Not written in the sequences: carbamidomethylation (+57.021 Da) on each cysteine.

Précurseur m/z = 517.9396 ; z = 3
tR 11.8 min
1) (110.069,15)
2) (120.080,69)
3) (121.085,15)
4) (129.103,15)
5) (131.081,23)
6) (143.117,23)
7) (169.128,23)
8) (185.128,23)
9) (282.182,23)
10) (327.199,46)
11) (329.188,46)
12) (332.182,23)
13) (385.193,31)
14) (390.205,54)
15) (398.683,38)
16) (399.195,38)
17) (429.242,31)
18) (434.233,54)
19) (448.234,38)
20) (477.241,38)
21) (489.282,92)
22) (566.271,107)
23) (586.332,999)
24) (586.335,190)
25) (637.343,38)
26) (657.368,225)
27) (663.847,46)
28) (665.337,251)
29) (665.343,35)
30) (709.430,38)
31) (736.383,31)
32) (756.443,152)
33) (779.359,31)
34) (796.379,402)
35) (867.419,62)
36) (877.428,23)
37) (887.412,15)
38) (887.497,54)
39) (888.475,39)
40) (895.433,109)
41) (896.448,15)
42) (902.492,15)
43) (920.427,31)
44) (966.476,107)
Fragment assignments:
- Imm-H, 110.069
- a(2), 131.081
- y(6)^2, 329.188
- y(3), 390.205
- b(9)^2, 448.234
- y(4), 489.282
- b(6), 566.271
- y(5), 586.332
- a(7), 637.343
- y(6), 657.368
- b(7), 665.337
- y(7), 756.443
- b(8)-NH3, 779.359
- b(8), 796.379
- b(9)-H2O, 877.428
- b(9), 895.433
- b(10), 966.476
Proposed sequence: SAGHNVVMVAPVSQR
Conf.: 99%
Could also be: n/a
Matched intensity: 72%
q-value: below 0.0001
Neutral mass: 1550.797 Da

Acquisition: Conditions of this sample: organism: Schwanniomyces etchellsii; strain: CECT 11406; material: yeast cells. Proteolysis: trypsin. Instrument | TripleTOF 6600+.